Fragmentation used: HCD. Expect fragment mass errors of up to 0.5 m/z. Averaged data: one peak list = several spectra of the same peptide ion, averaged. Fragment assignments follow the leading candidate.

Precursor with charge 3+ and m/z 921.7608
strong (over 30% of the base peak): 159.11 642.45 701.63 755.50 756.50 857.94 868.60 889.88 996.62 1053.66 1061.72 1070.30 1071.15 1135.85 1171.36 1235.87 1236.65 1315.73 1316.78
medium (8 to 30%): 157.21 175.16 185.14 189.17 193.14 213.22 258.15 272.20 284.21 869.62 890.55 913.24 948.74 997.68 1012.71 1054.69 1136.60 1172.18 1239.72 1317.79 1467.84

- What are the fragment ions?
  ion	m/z
immonium W	159.11
y2-H2O+	175.16
y2+	193.14
b5+	642.45
b6+	755.50
b6+ M+1	756.50
b21+++	857.94
b7+	868.60
b7+ M+1	869.62
b15++ or y16++	948.74
b8+	996.62
b8+ M+1	997.68
b16++	1012.71
b9+	1053.66
b9+ M+1	1054.69
y18++	1061.72
b17++	1070.30
b18++	1135.85
b19++	1171.36
b20++	1235.87
b10+	1239.72
b12+	1467.84

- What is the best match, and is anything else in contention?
  RQEVEIIQGWIDQYHQDMAETSS 99%